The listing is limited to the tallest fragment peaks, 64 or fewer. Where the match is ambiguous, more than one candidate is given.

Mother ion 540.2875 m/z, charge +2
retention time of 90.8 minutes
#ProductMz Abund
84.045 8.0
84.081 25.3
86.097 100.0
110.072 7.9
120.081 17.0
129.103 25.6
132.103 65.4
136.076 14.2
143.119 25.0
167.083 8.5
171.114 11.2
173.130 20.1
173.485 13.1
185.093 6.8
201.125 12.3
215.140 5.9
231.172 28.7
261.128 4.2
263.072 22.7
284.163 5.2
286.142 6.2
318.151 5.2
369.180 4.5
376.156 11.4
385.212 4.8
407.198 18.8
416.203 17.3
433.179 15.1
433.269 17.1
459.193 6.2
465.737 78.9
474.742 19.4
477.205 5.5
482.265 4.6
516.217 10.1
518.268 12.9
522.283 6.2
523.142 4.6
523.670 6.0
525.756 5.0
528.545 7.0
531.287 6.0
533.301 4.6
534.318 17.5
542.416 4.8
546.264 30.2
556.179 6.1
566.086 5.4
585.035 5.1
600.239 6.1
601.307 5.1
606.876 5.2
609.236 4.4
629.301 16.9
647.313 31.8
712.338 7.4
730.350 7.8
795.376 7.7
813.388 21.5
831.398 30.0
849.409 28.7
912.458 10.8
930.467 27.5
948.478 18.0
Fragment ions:
| m/z | ion |
|---|---|
| 132.103 | y1 |
| 231.172 | y2 |
| 433.269 | y4 |
| 534.318 | y5 |
| 171.114 | b2 |
| 318.151 | b3 |
| 433.179 | b4 |
| 546.264 | b5 |
| 647.313 | b6 |
| 849.409 | b8 |
| 948.478 | b9 |
| 369.180 | b4-CH4SO |
| 482.265 | b5-CH4SO |
| 629.301 | b6-H2O |
| 730.350 | b7-H2O |
| 831.398 | b8-H2O |
| 930.467 | b9-H2O |
| 143.119 | a2 |
| 518.268 | a5 |
| 531.287 | precursor-H2O^2+ |
| 173.130 | internal-TV-CO |
| 201.125 | internal-TV |
| 215.140 | internal-LT |
| 261.128 | internal-LM(ox) |
| 263.072 | internal-M(ox)D |
| 376.156 | internal-LM(ox)D |
| 477.205 | internal-M(ox)DLT |
| 86.097 | L/I immonium |
Peptide matches:
1. GLM(ox)DLTTTVL (99%)
PTMs: oxidation on M3
Error: +2.3 ppm
Intensity explained: 58%
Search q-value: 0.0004
Organism: Homo sapiens
Neutral mass: 1078.560 Da
Stretches of unproven order: G1-L2

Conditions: Taxonomy: Homo sapiens. Protease digestion: not performed. Spectra from Orbitrap Fusion, fragmentation method HCD.